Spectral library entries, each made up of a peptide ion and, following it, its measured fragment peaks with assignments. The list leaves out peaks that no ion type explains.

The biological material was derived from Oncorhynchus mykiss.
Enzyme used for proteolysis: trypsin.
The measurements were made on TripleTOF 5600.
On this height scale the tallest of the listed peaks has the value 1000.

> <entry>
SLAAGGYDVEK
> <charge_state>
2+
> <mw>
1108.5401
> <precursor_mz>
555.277
mz & norm. int. & Annotation \\
229.120 & 28 & internal VE \\
272.162 & 317 & b3 \\
276.151 & 48 & y2 \\
279.096 & 57 & internal YD \\
336.121 & 28 & internal GYD \\
375.225 & 58 & y3 \\
490.250 & 124 & y4 \\
710.341 & 135 & y6 \\
767.358 & 866 & y7 \\
838.395 & 712 & y8 \\
891.425 & 28 & y9-H2O \\
909.435 & 1000 & y9 \\
Reliability: high, 99%

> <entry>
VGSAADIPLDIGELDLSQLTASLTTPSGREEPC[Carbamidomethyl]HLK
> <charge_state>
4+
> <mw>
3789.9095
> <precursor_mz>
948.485
mz & norm. int. & Annotation \\
201.124 & 241 & internal LS \\
211.142 & 111 & internal IP \\
216.097 & 166 & internal SQ \\
251.150 & 111 & internal HL \\
397.254 & 136 & y3 \\
415.183 & 213 & internal DIGE \\
439.254 & 221 & internal DIPL \\
483.211 & 260 & b6-H2O \\
501.230 & 364 & b6 \\
557.283 & 134 & y4 \\
596.300 & 364 & b7-H2O \\
614.316 & 1000 & b7 \\
625.318 & 319 & internal PLDIGE \\
654.337 & 383 & y5 \\
656.297 & 120 & internal PSGREE \\
711.380 & 111 & b8 \\
756.369 & 198 & y13++ \\
824.445 & 111 & b9 \\
939.480 & 269 & b10 \\
1212.581 & 119 & y10 \\
1220.601 & 222 & y22++ \\
1238.632 & 198 & b13 \\
1292.618 & 138 & y11-NH3 \\
1309.628 & 996 & y11 \\
1410.658 & 240 & y12 \\
1466.744 & 175 & b15 \\
1624.793 & 205 & y14 \\
1711.844 & 279 & y15 \\
1782.877 & 213 & y16 \\
1883.906 & 410 & y17 \\
1996.994 & 283 & y18 \\
2125.063 & 166 & y19 \\
2212.097 & 267 & y20 \\
2325.167 & 112 & y21 \\
2739.359 & 130 & y25 \\
Reliability: high, 99%